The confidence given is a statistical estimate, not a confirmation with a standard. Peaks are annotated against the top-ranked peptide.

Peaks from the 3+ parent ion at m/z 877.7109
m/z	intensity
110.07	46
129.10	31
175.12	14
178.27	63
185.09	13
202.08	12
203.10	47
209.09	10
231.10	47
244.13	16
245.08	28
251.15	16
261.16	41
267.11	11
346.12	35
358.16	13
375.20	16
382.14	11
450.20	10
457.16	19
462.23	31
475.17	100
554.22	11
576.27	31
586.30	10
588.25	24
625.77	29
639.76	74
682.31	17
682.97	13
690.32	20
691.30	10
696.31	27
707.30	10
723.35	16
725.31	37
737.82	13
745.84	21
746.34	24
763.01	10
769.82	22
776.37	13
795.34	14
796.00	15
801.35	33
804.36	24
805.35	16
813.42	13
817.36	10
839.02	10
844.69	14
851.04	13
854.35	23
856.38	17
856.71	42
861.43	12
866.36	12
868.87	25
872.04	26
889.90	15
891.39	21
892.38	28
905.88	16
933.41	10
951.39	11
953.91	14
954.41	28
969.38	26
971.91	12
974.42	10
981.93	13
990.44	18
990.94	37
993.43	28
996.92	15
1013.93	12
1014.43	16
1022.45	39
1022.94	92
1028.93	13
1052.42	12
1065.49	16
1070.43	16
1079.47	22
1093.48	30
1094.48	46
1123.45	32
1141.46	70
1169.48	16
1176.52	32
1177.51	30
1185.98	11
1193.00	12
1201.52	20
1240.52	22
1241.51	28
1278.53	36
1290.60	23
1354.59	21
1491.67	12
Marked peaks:
* 110.07 = Imm-H
* 129.10 = y1-H2O
* 202.08 = int(SN)
* 203.10 = a2
* 231.10 = b2
* 244.13 = y2-NH3
* 245.08 = int(ED)
* 251.15 = int(IH)
* 261.16 = y2
* 267.11 = int(HE)
* 346.12 = b3
* 358.16 = int(DEI)
* 375.20 = y3
* 382.14 = int(HED)
* 457.16 = b4-H2O
* 462.23 = y4
* 475.17 = b4
* 576.27 = y5
* 588.25 = b5
* 639.76 = b11²⁺
* 690.32 = y6
* 696.31 = b12²⁺
* 707.30 = b6-H2O
* 725.31 = b6
* 745.84 = y13²⁺
* 746.34 = y13²⁺ 13C
* 769.82 = b13²⁺
* 804.36 = y7
* 854.35 = b7
* 856.38 = precursor-CH4SO³⁺
* 856.71 = precursor-CH4SO³⁺ 13C
* 872.04 = precursor-NH3³⁺
* 891.39 = y8
* 953.91 = y17²⁺
* 954.41 = y17²⁺ 13C
* 969.38 = b8
* 974.42 = y9-H2O
* 990.44 = y18-CH4SO²⁺
* 990.94 = y18-CH4SO²⁺ 13C
* 1013.93 = y18-NH3²⁺
* 1014.43 = y18-NH3²⁺ 13C
* 1022.45 = y18²⁺
* 1052.42 = b9-H2O
* 1070.43 = b9
* 1093.48 = y10
* 1123.45 = b10-H2O
* 1141.46 = b10
* 1176.52 = y11-CH4SO
* 1185.98 = b21²⁺
* 1240.52 = y11
* 1241.51 = y11 13C
* 1278.53 = b11
Top hit: TEDEIHEDTAHLM(ox)TTSNNNSNNK
Reliability: confident
Mods: oxidation on M13; Molecular formula: C103H163N33O46S; Precursor mass error: -1.6 ppm; Intensity explained: 62%; Backbone bonds with an ion: 19 of 22; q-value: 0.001; Stretches of unproven order: T1-E2, N22-K23

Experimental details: The material is from Saccharomyces cerevisiae. Conditions of this sample: material: recombinant Sgo1 (350-590) with Ycg1 (6-932, delta 499-555)-Brn1 (384-529); treatment: BS3 crosslinking; extract: gel band, trypsin digest. Cleavage enzyme: trypsin. The instrument used was Orbitrap Fusion Lumos.